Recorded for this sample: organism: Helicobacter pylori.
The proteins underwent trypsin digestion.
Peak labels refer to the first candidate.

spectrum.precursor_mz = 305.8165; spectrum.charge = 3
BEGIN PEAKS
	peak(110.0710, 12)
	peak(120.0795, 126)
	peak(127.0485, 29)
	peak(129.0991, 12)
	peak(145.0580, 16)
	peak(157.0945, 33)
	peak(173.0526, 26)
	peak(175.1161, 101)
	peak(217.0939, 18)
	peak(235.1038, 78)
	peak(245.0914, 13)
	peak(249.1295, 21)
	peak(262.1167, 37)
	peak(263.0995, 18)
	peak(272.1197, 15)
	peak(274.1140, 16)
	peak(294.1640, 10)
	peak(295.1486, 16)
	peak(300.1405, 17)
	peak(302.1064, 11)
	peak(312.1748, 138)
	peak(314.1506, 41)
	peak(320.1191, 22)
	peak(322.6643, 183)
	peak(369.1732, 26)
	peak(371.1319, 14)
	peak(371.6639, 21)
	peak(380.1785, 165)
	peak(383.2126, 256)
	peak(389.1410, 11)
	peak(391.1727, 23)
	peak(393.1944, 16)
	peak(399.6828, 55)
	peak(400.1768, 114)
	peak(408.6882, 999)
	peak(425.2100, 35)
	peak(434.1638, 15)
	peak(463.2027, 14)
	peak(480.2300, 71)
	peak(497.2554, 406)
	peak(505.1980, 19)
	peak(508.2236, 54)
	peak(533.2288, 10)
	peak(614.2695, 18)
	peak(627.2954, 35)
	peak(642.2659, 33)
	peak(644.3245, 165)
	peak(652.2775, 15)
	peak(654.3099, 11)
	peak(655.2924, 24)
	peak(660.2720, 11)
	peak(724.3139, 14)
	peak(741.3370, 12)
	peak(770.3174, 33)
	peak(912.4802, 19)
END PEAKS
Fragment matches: [(175.1161, "y1"), (312.1748, "y2"), (383.2126, "y3"), (497.2554, "y4"), (249.1295, "y4²⁺"), (644.3245, "y5"), (322.6643, "y5²⁺"), (380.1785, "y6²⁺"), (408.6882, "y7²⁺"), (157.0945, "b2"), (272.1197, "b3"), (533.2288, "b5"), (741.3370, "b7"), (294.1640, "y2-H2O"), (295.1486, "y2-NH3"), (480.2300, "y4-NH3"), (627.2954, "y5-NH3"), (314.1506, "y5-NH3²⁺"), (371.6639, "y6-NH3²⁺"), (399.6828, "y7-H2O²⁺"), (400.1768, "y7-NH3²⁺"), (724.3139, "b7-NH3"), (129.0991, "a2"), (300.1405, "precursor-NH3³⁺"), (145.0580, "int GD-CO"), (173.0526, "int GD"), (235.1038, "int DF-CO"), (262.1167, "int FN"), (263.0995, "int DF"), (320.1191, "int GDF"), (434.1638, "int GDFN"), (110.0710, "imm H"), (120.0795, "imm F")]
Candidate peptides:
- VGDFNAHR (confident, 99%)
PTMs: none
Elemental formula: C39H58N14O12
Calculated mass: 914.4359 Da
Error: -8.9 ppm
Bonds covered: 7 of 7
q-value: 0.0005
Organism: Helicobacter pylori
Measured neutral mass: 914.428 Da
Order not shown by the fragments: none